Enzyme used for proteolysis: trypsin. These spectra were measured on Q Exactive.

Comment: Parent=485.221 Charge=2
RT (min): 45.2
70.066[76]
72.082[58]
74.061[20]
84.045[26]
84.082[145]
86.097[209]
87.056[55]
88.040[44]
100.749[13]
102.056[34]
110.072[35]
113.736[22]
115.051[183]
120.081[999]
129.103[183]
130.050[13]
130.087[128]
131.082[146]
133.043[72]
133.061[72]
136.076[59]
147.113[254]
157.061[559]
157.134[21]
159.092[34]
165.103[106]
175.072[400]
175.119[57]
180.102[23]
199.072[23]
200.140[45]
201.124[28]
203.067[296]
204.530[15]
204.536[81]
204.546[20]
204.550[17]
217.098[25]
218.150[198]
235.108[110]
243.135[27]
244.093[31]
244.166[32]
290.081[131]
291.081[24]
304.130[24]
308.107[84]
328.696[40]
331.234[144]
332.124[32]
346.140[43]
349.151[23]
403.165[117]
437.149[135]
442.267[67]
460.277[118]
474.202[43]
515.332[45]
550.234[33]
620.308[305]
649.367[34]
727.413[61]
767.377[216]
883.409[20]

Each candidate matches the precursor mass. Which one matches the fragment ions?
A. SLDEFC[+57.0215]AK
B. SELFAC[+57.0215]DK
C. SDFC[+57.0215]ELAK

C fits best.

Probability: 0.99
Labelled peaks:
imm(E-H2O): 84.05
imm(K-NH3): 84.08
imm(L/I): 86.10
imm(D): 88.04
imm(E): 102.06
imm(F): 120.08
y1-H2O: 129.10
y1-NH3: 130.09
imm(C(cam)): 133.04
y1: 147.11
a2: 175.07
y2-H2O: 200.14
y2-NH3: 201.12
b2: 203.07
y2: 218.15
int(EL): 243.14
int(C[+57.0215]E): 290.08
int(FC[+57.0215]): 308.11
y3: 331.23
b3-H2O: 332.12
int(C[+57.0215]EL): 403.17
int(FC[+57.0215]E): 437.15
y4-H2O: 442.27
y4: 460.28
int(C[+57.0215]ELA): 474.20
int(FC[+57.0215]EL): 550.23
y5: 620.31
y6: 767.38